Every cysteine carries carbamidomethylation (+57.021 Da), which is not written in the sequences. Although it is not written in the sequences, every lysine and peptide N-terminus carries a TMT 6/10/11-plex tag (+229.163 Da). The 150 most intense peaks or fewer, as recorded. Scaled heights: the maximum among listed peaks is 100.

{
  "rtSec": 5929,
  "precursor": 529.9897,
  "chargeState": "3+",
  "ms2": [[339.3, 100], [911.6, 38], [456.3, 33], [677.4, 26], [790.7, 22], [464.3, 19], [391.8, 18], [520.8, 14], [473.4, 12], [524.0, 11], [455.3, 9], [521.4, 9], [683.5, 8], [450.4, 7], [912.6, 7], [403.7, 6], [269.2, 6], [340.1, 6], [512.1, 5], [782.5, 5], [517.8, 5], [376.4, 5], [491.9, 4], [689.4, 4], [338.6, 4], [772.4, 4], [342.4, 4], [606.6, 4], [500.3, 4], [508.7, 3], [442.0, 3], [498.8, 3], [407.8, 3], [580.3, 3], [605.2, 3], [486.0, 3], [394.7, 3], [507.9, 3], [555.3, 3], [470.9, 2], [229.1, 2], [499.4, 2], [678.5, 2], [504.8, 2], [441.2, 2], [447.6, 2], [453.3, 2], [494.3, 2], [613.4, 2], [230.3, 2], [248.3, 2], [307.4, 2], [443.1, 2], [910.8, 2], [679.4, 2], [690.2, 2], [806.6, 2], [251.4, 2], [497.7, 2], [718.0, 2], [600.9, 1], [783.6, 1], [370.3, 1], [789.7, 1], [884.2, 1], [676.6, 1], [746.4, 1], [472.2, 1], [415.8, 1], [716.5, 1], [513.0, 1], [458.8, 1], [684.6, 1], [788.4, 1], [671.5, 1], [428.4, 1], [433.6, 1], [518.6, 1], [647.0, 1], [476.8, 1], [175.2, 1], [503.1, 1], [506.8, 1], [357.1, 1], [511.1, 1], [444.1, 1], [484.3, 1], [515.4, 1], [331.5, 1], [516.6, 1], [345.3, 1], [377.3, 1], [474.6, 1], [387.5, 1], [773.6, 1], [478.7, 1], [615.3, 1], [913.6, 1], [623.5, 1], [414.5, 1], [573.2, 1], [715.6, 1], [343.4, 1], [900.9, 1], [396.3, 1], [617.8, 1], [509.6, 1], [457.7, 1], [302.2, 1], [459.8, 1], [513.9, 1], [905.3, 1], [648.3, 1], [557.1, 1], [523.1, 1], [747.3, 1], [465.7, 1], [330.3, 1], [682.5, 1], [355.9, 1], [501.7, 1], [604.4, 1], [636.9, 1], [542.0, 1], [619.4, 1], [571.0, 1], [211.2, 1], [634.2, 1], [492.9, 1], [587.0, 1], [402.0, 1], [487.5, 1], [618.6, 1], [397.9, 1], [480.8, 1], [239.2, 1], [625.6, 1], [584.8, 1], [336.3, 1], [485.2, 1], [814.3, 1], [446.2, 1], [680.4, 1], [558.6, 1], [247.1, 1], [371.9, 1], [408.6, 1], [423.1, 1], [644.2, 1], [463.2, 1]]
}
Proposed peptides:
* LLVQVEPGM(ox)K	very high, 99%
Mods: oxidation on M9
Molecular formula: C66[13C]8H128N14[15N]2O19S
Calculated monoisotopic mass: 1586.9471 Da
Mass error: +0.1 ppm
Intensity explained: 48%
Bond coverage: 6 of 9
Protein: DnaJ shv (PAPYR_5254, A0ABQ8UJH6)
Position in protein: 211-220
Taxon: Paratrimastix pyriformis
Neutral mass: 1586.947 Da
Order taken from the database: L1-V3, G8-M9
Matched peaks: 339.3 is y4++, 376.4 is y1, 377.3 is y1 M+1, 391.8 is b5++, 403.7 is y5++, 456.3 is b2 or b6++, 504.8 is b7++, 524.0 is p-H2O+++, 555.3 is b3, 580.3 is y3, 677.4 is y4, 678.5 is y4 M+1, 683.5 is b4, 684.6 is b4 M+1, 782.5 is b5, 783.6 is b5 M+1, 911.6 is b6, 912.6 is b6 M+1

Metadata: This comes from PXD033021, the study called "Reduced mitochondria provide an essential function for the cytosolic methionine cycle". Species of origin: Paratrimastix pyriformis. For digestion, trypsin was used. MS/MS on Orbitrap Fusion, fragmentation by CID. Fragment tolerance: 0.5 m/z.